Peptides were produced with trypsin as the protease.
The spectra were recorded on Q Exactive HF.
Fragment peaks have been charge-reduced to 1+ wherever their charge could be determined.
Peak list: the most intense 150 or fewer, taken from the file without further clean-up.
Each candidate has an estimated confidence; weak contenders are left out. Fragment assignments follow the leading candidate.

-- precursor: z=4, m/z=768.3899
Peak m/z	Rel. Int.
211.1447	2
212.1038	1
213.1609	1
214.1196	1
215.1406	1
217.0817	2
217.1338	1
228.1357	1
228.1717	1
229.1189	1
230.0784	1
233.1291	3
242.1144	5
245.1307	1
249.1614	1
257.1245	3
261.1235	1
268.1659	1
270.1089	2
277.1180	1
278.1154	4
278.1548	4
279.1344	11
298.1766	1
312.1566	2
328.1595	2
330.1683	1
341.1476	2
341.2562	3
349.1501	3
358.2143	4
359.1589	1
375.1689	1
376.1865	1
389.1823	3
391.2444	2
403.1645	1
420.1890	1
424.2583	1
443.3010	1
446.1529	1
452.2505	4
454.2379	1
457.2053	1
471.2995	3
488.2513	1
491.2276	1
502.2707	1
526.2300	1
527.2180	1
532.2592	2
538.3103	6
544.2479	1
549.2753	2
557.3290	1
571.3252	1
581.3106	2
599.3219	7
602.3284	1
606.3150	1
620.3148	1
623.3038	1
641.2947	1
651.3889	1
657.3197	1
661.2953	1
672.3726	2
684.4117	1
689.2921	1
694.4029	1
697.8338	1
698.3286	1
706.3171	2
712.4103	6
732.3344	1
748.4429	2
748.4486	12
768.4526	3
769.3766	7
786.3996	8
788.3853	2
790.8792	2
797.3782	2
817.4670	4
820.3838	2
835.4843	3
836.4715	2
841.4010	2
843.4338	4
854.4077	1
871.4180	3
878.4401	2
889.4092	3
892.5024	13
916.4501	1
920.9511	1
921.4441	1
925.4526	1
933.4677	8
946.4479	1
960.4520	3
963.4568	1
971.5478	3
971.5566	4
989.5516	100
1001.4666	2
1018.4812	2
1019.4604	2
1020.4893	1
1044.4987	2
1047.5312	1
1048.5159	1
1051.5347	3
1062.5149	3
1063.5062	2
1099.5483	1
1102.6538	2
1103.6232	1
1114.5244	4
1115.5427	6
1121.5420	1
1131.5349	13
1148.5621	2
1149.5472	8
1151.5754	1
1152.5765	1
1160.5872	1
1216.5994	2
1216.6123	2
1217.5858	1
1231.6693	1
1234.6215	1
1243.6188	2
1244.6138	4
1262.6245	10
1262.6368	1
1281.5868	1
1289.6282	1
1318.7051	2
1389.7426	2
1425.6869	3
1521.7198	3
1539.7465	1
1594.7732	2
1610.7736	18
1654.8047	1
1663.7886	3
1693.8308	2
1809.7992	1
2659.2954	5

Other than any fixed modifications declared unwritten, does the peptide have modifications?
None.

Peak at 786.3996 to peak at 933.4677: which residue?
Measured gap 147.0681 versus residue mass 147.0684: a match to phenylalanine (F).

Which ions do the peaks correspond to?
278.1548 = y2 | 391.2444 = y3 | 538.3103 = y4 | 651.3889 = y5 | 748.4429 = y6 | 835.4843 = y7 | 892.5024 = y8 | 989.5516 = y9 | 1102.6538 = y10 | 1231.6693 = y11 | 1318.7051 = y12 | 1389.7426 = y13 | 228.1717 = b2 | 341.2562 = b3 | 557.3290 = b5 | 786.3996 = b7 | 933.4677 = b8 | 1062.5149 = b9 | 1149.5472 = b10 | 1262.6245 = b11 | 1425.6869 = b12 | 1539.7465 = b13 | 1610.7736 = b14 | 841.4010 = b15^2 | 261.1235 = y2-NH3 | 817.4670 = y7-H2O | 971.5478 = y9-H2O | 211.1447 = b2-NH3 | 916.4501 = b8-NH3 | 1044.4987 = b9-H2O | 1131.5349 = b10-H2O | 1244.6138 = b11-H2O | 623.3038 = b11-NH3^2 | 1521.7198 = b13-H2O | 797.3782 = b14-NH3^2 | 1663.7886 = b15-H2O | 213.1609 = internal VL | 214.1196 = internal AAA | 217.0817 = internal SE | 230.0784 = internal DN | 242.1144 = internal PGS | 245.1307 = internal IM | 257.1245 = internal NAA | 268.1659 = internal IPG | 277.1180 = internal FE | 278.1154 = internal YN | 298.1766 = internal SPI | 312.1566 = internal LSE-H2O | 328.1595 = internal NAAA | 330.1683 = internal LSE | 349.1501 = internal YNA | 358.2143 = internal PIF | 359.1589 = internal AASE | 420.1890 = internal YNAA | 446.1529 = internal SEDN | 452.2505 = internal PGSPI | 471.2995 = internal PIFI | 599.3219 = internal PGSPIF

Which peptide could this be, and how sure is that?
#1 KVLSEDNFESLYNAAASEIPGSPIFIMK - 99%

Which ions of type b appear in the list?
b2, b3, b5, b7, b8, b9, b10, b11, b12, b13, b14 and b15.